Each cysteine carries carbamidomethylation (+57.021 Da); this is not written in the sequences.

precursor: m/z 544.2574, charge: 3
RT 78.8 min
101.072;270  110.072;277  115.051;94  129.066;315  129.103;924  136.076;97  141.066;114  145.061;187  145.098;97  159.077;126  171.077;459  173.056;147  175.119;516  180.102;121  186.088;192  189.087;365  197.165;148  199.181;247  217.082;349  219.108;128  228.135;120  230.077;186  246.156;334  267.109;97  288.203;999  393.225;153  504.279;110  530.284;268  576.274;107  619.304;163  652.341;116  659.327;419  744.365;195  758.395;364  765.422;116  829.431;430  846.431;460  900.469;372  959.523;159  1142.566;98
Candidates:
- TDGGASGGQAAVEHFAR [very high]
PTMs: none; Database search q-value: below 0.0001; Source protein: Metallo-beta-lactamase domain protein (L490_4774, A0ABR4RG76); Protein positions: 131-147; Protein's organism: Bordetella bronchiseptica; Order not shown by the fragments: T1-D2, G3-S6, G7-Q9
Annotated peaks: {"y1": 175.119, "y7": 829.431, "y5": 659.327, "y8": 900.469, "a2": 189.087, "y6": 758.395, "b2": 217.082, "y2": 246.156, "Imm-H": 110.072, "Imm-Q": 101.072, "y4": 530.284, "int GGA": 186.088, "int DGG": 230.077, "y3": 393.225, "y11": 1142.566}

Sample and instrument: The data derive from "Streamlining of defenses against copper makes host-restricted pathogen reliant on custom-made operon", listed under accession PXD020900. Source organism: Bordetella bronchiseptica. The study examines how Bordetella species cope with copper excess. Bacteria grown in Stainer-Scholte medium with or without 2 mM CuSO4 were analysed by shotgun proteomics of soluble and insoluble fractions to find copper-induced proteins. The sample: material: cells; medium: Stainer-Scholte medium. Protease used: trypsin. Instrument used: Q Exactive.